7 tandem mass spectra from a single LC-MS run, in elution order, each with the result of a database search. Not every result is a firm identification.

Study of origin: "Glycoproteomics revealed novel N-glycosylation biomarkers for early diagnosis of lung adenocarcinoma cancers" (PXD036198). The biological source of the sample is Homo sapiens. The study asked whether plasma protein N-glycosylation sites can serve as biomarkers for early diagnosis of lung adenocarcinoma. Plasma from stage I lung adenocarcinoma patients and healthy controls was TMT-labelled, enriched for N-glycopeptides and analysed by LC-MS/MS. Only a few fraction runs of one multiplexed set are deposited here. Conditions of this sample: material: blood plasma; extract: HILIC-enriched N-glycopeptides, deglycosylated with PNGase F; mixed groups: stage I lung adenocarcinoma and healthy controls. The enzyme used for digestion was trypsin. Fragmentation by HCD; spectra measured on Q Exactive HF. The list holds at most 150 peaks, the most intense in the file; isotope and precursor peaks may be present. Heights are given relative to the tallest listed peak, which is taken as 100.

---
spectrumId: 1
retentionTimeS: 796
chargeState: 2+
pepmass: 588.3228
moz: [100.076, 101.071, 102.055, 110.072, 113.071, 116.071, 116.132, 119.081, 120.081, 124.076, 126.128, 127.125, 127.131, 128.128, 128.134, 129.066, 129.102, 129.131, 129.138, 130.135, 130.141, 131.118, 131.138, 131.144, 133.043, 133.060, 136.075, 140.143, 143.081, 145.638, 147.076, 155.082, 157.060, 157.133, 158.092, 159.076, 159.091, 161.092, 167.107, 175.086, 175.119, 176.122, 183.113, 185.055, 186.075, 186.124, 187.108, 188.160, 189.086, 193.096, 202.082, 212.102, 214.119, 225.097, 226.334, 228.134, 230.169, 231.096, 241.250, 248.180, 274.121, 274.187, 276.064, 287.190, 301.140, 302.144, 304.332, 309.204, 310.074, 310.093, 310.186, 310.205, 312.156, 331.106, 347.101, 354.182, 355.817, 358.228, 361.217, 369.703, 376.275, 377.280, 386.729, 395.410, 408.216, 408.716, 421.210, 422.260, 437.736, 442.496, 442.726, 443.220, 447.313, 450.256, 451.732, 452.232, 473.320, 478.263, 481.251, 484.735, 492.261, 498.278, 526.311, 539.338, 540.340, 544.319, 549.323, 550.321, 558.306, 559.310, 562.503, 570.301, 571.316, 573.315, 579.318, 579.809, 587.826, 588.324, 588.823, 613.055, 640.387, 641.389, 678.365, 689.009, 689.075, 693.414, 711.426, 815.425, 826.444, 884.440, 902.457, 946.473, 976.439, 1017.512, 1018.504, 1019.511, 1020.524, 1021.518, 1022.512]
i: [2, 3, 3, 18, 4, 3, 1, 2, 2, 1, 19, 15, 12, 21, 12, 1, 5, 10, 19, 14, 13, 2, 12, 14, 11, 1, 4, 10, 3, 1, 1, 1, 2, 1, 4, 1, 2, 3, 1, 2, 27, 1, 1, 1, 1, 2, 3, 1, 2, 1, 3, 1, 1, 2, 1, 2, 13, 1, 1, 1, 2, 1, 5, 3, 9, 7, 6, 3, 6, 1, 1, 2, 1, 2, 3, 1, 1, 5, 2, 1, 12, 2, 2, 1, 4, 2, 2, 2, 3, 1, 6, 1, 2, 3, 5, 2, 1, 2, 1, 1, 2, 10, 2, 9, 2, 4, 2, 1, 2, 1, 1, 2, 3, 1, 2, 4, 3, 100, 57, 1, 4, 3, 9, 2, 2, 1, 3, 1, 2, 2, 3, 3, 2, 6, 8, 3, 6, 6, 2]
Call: (+229.16)-GYVEHSVR, near certain
Peak assignments:
immonium E 102.055
immonium H 110.072
tag reporter 126.128
tag reporter 127.125
tag reporter 127.131
tag reporter 128.128
tag reporter 128.134
tag reporter 129.131
tag reporter 129.138
tag reporter 130.135
tag reporter 130.141
tag reporter 131.138
tag reporter 131.144
immonium Y 136.075
y1-NH3 158.092
y1 175.119
y1 isotope 176.122
whole tag 230.169
y2 274.187
b1 287.190
y3 361.217
b5++ 408.216
b5++ isotope 408.716
a2 422.260
b6-H2O++ 442.726
b2 450.256
b6++ 451.732
b6++ isotope 452.232
y4-NH3 481.251
b7-H2O++ 492.261
y4 498.278
b3 549.323
precursor-H2O++ 579.318
precursor-NH3++ 579.809
precursor++ 588.324
precursor++ isotope 588.823
b4 678.365
b5 815.425
b6-H2O 884.440
b6 902.457

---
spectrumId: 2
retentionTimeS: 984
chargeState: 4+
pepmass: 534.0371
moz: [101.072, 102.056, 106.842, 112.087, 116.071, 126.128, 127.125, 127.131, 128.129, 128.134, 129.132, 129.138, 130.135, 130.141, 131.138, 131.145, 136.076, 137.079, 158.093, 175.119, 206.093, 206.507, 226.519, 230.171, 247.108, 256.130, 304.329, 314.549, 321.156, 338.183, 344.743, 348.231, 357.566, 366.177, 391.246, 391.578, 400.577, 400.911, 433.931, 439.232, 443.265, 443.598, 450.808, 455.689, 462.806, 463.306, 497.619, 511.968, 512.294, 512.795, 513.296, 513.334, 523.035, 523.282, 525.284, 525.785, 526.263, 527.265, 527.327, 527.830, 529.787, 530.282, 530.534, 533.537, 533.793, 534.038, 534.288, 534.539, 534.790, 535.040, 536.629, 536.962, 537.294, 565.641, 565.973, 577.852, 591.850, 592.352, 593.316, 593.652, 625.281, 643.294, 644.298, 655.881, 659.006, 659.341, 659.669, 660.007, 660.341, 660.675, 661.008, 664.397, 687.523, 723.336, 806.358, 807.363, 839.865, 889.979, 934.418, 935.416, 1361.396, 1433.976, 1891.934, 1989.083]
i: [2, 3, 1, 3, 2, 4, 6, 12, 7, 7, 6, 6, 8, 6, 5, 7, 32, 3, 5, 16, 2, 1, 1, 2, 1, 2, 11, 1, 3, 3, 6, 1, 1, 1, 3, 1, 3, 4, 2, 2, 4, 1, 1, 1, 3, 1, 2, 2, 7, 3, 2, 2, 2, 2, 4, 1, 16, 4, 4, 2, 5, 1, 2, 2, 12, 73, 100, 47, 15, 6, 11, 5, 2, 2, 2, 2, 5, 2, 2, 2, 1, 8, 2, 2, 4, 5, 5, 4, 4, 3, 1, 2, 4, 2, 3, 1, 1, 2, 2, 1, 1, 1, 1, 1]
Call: (+229.16)-TK(+229.16)PREEQYN(+0.98)STYR as its M+2 isotope, toss-up / (+229.16)-TK(+229.16)PREEQYNSTYR as its M+3 isotope, long shot
Peak assignments, taking the likeliest candidate:
immonium Q 101.072
immonium E 102.056
immonium R-NH3 112.087
tag reporter 126.128
tag reporter 127.125
tag reporter 127.131
tag reporter 128.129
tag reporter 128.134
tag reporter 129.132
tag reporter 129.138
tag reporter 130.135
tag reporter 130.141
tag reporter 131.138
tag reporter 131.145
immonium Y 136.076
immonium Y isotope 137.079
y1-NH3 158.093
y1 175.119
whole tag 230.171
b4+++ 314.549
y2-NH3 321.156
y2 338.183
b2++ 344.743
b5+++ 357.566
b6+++ 400.577
b6+++ isotope 400.911
y3 439.232
b7+++ 443.265
b7+++ isotope 443.598
b4-NH3++ 462.806
b4-NH3++ isotope 463.306
b8+++ 497.619
y4 526.263
y4 isotope 527.265
b5-NH3++ 527.327
b5-NH3++ isotope 527.830
precursor++++ 533.537
precursor++++ isotope 533.793
b6-NH3++ 591.850
b6-NH3++ isotope 592.352
b7-NH3++ 655.881
b7++ 664.397

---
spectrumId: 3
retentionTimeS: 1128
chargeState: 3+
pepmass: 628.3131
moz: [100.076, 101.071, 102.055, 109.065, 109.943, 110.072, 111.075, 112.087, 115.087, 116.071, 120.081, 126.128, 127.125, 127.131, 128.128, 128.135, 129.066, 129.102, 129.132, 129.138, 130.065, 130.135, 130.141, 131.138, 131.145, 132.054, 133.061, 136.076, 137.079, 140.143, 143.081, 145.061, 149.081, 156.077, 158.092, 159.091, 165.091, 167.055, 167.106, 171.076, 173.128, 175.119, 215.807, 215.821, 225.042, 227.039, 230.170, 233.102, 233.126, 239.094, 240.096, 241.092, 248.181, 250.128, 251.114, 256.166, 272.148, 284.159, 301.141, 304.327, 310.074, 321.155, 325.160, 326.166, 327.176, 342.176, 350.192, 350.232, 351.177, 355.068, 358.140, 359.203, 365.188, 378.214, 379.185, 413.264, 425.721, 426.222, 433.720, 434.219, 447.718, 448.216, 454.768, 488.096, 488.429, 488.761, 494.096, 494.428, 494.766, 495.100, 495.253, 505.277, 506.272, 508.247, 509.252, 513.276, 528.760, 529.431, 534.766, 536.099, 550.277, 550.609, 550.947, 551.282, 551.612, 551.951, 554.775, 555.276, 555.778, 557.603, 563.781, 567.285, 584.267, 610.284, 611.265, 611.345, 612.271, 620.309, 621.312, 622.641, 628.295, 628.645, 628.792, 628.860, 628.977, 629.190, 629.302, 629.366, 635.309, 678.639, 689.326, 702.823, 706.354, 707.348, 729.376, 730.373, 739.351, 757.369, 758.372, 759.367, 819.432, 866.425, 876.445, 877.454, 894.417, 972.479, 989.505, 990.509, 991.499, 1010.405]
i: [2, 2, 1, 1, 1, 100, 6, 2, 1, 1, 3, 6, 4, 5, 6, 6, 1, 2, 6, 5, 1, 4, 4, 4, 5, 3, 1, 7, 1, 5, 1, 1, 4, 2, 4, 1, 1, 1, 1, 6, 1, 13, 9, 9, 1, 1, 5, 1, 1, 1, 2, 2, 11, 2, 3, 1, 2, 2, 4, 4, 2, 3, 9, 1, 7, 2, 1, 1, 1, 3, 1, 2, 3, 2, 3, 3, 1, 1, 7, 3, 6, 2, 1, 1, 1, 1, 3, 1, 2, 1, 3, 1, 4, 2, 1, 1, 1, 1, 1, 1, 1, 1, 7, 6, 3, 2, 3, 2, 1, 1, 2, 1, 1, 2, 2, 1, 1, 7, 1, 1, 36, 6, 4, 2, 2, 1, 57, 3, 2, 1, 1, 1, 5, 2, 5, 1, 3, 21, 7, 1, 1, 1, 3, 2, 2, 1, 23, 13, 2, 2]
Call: (+229.16)-ESSSHHP(+15.99)GIAEFPSR, likely
Peak assignments:
immonium E 102.055
immonium H 110.072
immonium H isotope 111.075
immonium R-NH3 112.087
immonium F 120.081
tag reporter 126.128
tag reporter 127.125
tag reporter 127.131
tag reporter 128.128
tag reporter 128.135
tag reporter 129.132
tag reporter 129.138
tag reporter 130.135
tag reporter 130.141
tag reporter 131.138
tag reporter 131.145
int(P(+15.99)G-CO) 143.081
y1-NH3 158.092
int(P(+15.99)G) 171.076
y1 175.119
whole tag 230.170
int(HP(+15.99)) 251.114
int(P(+15.99)GI) 284.159
y3-NH3 342.176
y3 359.203
b5++ 379.185
b6++ 447.718
b6++ isotope 448.216
y9++ 495.253
a3 505.277
y4 506.272
y10-H2O++ 554.775
y10-H2O++ isotope 555.276
y10-H2O++ 2nd isotope 555.778
y10++ 563.781
b4 620.309
b4 isotope 621.312
precursor-NH3+++ 622.641
y5 635.309
b11++ 689.326
y6 706.354
a5 729.376
a5 isotope 730.373
b5-H2O 739.351
b5 757.369
b5 isotope 758.372
y7 819.432
a6 866.425
y8 876.445
y8 isotope 877.454
b6 894.417
y9-NH3 972.479
y9 989.505
y9 isotope 990.509

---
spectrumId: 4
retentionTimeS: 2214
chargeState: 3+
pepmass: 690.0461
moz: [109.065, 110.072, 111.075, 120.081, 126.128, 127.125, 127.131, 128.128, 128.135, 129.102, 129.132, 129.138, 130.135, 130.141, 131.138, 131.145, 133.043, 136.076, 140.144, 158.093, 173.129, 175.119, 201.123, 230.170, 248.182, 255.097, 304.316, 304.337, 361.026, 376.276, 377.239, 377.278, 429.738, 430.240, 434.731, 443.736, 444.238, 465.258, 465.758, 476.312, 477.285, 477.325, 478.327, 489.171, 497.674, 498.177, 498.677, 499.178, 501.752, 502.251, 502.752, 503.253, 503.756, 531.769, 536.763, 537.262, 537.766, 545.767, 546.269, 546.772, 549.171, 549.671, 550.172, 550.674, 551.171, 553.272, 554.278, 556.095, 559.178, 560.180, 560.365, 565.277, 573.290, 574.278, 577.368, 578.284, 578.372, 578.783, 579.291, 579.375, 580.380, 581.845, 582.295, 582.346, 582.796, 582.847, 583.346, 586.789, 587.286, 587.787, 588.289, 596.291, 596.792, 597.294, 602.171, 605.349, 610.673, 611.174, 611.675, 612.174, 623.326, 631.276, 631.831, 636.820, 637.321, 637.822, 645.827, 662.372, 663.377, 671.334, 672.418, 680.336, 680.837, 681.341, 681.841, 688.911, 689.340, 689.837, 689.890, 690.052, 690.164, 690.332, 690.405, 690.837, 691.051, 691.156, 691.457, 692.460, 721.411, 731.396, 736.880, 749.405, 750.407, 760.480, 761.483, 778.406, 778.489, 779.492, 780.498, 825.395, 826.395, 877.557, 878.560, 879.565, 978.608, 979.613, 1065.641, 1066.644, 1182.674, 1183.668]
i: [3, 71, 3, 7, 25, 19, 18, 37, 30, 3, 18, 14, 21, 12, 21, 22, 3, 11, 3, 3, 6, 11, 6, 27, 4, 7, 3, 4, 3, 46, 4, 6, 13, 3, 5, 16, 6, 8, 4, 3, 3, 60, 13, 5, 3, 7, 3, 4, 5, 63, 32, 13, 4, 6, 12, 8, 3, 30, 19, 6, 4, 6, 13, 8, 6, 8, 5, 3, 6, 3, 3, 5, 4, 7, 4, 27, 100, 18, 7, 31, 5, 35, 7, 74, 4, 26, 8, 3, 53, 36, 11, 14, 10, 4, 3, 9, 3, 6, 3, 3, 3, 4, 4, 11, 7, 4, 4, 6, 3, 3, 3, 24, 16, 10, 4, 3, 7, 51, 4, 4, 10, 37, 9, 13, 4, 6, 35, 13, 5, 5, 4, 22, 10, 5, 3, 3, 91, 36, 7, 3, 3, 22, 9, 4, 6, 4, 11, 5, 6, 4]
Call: (+229.16)-FVEGSHN(+0.98)STVSLTTK(+229.16) as its M+2 isotope, very likely
Peak assignments:
immonium H 110.072
immonium H isotope 111.075
immonium F 120.081
tag reporter 126.128
tag reporter 127.125
tag reporter 127.131
tag reporter 128.128
tag reporter 128.135
tag reporter 129.132
tag reporter 129.138
tag reporter 130.135
tag reporter 130.141
tag reporter 131.138
tag reporter 131.145
int(TV-CO) 173.129
int(TV) 201.123
whole tag 230.170
y1 376.276
b1 377.239
y1 isotope 377.278
b6-H2O++ 434.731
b6++ 443.736
b6++ isotope 444.238
b2 476.312
y2 477.325
y2 isotope 478.327
y3-H2O 560.365
y3 578.372
y3 isotope 579.375
y3 2nd isotope 580.380
b3 605.349
b4 662.372
b4 isotope 663.377
a5 721.411
y12++ 731.396
b5 749.405
b5 isotope 750.407
y5-H2O 760.480
y5-H2O isotope 761.483
y5 778.489
y5 isotope 779.492
y5 2nd isotope 780.498
y6 877.557
y6 isotope 878.560
y6 2nd isotope 879.565
y7 978.608
y7 isotope 979.613
y8 1065.641
y8 isotope 1066.644

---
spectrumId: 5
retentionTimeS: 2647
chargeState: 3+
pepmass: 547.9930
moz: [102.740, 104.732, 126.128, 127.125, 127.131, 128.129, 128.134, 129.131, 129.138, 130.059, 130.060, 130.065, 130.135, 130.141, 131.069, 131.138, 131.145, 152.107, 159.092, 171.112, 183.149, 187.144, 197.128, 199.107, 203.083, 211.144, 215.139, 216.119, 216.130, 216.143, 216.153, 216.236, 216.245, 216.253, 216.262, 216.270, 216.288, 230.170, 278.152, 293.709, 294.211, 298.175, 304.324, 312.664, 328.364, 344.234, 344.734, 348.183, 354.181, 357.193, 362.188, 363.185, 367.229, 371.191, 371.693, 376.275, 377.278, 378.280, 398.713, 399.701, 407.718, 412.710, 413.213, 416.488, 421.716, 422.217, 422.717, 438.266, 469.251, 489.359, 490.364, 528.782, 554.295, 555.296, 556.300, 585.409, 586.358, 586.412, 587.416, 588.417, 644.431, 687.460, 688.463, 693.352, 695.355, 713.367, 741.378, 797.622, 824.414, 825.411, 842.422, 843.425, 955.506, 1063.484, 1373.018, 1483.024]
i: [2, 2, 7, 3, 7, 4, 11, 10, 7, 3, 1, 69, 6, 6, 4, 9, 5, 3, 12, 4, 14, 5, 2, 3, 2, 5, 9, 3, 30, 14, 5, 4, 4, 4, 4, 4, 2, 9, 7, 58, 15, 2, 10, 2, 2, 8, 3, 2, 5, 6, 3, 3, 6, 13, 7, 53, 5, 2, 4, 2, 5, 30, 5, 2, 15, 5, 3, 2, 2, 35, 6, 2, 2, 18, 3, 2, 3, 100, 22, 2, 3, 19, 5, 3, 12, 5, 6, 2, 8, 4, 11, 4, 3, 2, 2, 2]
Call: (+229.16)-HAN(+0.98)WTLTPLK(+229.16) as its M+2 isotope, very likely
Peak assignments:
tag reporter 126.128
tag reporter 127.125
tag reporter 127.131
tag reporter 128.129
tag reporter 128.134
tag reporter 129.131
tag reporter 129.138
tag reporter 130.135
tag reporter 130.141
tag reporter 131.138
tag reporter 131.145
immonium W 159.092
int(TP-CO) 171.112
int(PL-CO) 183.149
int(TL-CO) 187.144
int(TL-H2O) 197.128
int(TP) 199.107
int(PL) 211.144
int(TL) 215.139
whole tag 230.170
y3++ 293.709
y3++ isotope 294.211
y4++ 344.234
y4++ isotope 344.734
b1 367.229
y1 376.275
y1 isotope 377.278
y1 2nd isotope 378.280
b2 438.266
y2 489.359
y2 isotope 490.364
y3 586.412
y3 isotope 587.416
y3 2nd isotope 588.417
y4 687.460
y4 isotope 688.463

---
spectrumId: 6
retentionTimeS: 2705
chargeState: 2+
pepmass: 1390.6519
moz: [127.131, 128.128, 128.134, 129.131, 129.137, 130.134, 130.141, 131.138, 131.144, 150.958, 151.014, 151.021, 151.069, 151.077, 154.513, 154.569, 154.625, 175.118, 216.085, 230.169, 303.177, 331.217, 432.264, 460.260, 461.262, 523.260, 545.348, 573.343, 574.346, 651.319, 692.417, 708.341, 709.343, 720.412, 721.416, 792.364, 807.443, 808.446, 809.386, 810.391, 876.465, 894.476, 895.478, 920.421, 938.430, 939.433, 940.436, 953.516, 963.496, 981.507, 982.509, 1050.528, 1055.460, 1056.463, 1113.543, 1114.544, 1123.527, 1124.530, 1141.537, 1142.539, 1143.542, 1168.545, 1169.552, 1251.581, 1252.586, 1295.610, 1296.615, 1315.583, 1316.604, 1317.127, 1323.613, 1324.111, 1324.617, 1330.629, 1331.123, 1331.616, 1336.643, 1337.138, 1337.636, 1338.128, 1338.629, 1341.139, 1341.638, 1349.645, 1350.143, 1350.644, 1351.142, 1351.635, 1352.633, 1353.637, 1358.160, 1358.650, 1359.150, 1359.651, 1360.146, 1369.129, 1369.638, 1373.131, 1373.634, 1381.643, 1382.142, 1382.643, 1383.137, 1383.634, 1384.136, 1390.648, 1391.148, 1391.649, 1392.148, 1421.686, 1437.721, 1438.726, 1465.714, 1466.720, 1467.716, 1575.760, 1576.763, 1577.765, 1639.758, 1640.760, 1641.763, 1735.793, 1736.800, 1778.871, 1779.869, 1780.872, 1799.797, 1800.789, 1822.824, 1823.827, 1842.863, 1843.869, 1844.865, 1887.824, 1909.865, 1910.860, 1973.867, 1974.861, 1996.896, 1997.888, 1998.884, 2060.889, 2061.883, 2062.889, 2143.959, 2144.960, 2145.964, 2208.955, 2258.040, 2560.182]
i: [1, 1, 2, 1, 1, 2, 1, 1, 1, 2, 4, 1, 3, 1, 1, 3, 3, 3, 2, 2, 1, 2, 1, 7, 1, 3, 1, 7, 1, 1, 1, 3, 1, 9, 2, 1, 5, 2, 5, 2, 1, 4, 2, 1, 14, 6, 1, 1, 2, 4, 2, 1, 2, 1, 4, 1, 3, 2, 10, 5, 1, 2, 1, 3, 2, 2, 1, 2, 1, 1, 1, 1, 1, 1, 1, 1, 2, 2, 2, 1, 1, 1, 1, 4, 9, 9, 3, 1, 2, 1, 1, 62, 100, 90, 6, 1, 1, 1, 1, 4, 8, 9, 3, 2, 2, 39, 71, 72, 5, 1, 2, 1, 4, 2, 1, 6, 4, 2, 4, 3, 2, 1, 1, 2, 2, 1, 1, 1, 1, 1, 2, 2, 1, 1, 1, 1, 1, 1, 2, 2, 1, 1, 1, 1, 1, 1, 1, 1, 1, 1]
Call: (+229.16)-TELFSSSC(+57.02)PGGIM(+15.99)LN(+0.98)ETGQGYQR as its M+2 isotope, very likely
Peak assignments:
tag reporter 127.131
tag reporter 128.128
tag reporter 128.134
tag reporter 129.131
tag reporter 129.137
tag reporter 130.134
tag reporter 130.141
tag reporter 131.138
tag reporter 131.144
y1 175.118
whole tag 230.169
y2 303.177
b1 331.217
a2 432.264
b2 460.260
b2 isotope 461.262
y4 523.260
a3 545.348
b3 573.343
b3 isotope 574.346
y5 651.319
a4 692.417
y6 708.341
y6 isotope 709.343
b4 720.412
b4 isotope 721.416
y7-NH3 792.364
b5 807.443
b5 isotope 808.446
y7 809.386
y7 isotope 810.391
b6-H2O 876.465
b6 894.476
b6 isotope 895.478
y8-H2O 920.421
y8 938.430
y8 isotope 939.433
y8 2nd isotope 940.436
a7 953.516
b7-H2O 963.496
b7 981.507
b7 isotope 982.509
a8 1113.543
a8 isotope 1114.544
b8-H2O 1123.527
b8-H2O isotope 1124.530
b8 1141.537
b8 isotope 1142.539
b8 2nd isotope 1143.542
b10 1295.610
b10 isotope 1296.615
b11 1352.633
b11 isotope 1353.637
a12 1437.721
a12 isotope 1438.726
b12 1465.714
b12 isotope 1466.720
b12 2nd isotope 1467.716

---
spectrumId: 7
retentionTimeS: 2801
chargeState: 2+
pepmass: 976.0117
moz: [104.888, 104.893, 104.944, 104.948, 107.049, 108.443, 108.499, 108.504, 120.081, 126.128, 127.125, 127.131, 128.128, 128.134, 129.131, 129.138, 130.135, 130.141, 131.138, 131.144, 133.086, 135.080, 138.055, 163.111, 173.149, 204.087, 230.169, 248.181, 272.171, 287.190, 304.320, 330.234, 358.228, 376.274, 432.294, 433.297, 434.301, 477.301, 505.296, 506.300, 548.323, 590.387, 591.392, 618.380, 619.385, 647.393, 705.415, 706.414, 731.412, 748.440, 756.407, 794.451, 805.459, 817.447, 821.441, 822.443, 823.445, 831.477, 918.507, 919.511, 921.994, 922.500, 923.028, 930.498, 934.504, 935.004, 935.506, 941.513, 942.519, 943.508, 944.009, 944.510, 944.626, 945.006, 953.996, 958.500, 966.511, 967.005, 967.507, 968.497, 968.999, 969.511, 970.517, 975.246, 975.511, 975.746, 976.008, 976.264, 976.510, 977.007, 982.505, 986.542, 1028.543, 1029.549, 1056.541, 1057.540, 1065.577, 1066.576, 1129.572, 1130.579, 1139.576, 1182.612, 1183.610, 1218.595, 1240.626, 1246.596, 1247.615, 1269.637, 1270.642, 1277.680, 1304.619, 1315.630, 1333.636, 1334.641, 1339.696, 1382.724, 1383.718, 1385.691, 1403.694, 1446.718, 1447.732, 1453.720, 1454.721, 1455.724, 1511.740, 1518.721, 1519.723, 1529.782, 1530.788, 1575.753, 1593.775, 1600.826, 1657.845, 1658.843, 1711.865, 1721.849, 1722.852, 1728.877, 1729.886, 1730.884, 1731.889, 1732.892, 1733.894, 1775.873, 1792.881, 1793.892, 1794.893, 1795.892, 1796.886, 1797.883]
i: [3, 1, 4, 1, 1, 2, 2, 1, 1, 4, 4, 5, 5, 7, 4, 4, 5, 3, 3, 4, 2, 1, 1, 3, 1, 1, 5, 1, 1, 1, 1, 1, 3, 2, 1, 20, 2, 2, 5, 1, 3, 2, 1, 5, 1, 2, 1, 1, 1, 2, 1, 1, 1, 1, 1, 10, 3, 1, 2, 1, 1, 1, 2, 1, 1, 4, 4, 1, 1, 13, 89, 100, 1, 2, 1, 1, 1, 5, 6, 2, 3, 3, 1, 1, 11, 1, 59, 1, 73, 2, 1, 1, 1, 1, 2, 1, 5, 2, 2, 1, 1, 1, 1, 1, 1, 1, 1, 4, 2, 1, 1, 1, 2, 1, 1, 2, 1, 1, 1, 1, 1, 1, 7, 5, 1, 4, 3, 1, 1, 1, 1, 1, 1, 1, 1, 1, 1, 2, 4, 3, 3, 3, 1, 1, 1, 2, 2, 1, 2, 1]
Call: (+229.16)-GAFISNFSM(+15.99)TVDGK(+229.16) as its M+3 isotope, toss-up / (+229.16)-GAFISN(+0.98)FSM(+15.99)TVDGK(+229.16) as its M+2 isotope, toss-up
Peak assignments, taking the likeliest candidate:
immonium F 120.081
tag reporter 126.128
tag reporter 127.125
tag reporter 127.131
tag reporter 128.128
tag reporter 128.134
tag reporter 129.131
tag reporter 129.138
tag reporter 130.135
tag reporter 130.141
tag reporter 131.138
tag reporter 131.144
whole tag 230.169
b1 287.190
a2 330.234
b2 358.228
y1 376.274
y2 433.297
y2 isotope 434.301
a3 477.301
b3 505.296
b3 isotope 506.300
y3 548.323
a4 590.387
a4 isotope 591.392
b4 618.380
b4 isotope 619.385
y4 647.393
b5 705.415
b5 isotope 706.414
y5-NH3 731.412
y5 748.440
y6-CH4SO 831.477
y7-CH4SO 918.507
y7-CH4SO isotope 919.511
precursor-CH4SO++ 942.519
y7 982.505
y8-CH4SO 1065.577
y8-CH4SO isotope 1066.576
y8 1129.572
y8 isotope 1130.579